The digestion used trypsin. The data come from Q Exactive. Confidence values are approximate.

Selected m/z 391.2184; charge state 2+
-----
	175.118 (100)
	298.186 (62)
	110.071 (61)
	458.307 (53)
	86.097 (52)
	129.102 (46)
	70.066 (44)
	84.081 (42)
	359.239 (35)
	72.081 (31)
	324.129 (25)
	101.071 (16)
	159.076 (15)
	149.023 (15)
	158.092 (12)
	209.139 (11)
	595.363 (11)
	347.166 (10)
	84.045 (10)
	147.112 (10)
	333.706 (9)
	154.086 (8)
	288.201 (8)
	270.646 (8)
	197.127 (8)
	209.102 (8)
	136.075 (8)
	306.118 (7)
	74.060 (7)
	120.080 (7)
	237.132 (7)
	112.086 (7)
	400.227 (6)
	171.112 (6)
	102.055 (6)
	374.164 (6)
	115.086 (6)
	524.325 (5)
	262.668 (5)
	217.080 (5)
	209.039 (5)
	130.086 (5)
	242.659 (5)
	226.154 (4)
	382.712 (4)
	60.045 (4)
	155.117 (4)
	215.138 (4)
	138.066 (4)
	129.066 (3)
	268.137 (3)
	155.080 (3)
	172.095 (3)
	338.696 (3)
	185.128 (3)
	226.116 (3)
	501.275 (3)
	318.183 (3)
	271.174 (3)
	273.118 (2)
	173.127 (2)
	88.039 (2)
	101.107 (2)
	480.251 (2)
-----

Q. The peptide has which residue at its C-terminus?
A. Arginine, written R.

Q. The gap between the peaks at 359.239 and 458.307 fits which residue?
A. Delta = 99.068; match: valine (V) (residue mass 99.068).

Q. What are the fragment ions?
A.
175.12 y1
288.20 y2
359.24 y3
458.31 y4
595.36 y5
298.19 y5 2+
333.71 y6 2+
324.13 b3
158.09 y1-NH3
271.17 y2-NH3
306.12 b3-H2O
88.04 a1
159.08 a2
171.11 int. VA
185.13 int. AL
209.10 int. AH
209.14 int. HV-CO
237.13 int. HV
72.08 immonium V
86.10 immonium L/I
110.07 immonium H
112.09 immonium R-NH3

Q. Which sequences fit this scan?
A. DAHVALR [secure, 99%]

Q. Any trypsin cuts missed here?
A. No.

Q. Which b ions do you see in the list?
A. b3.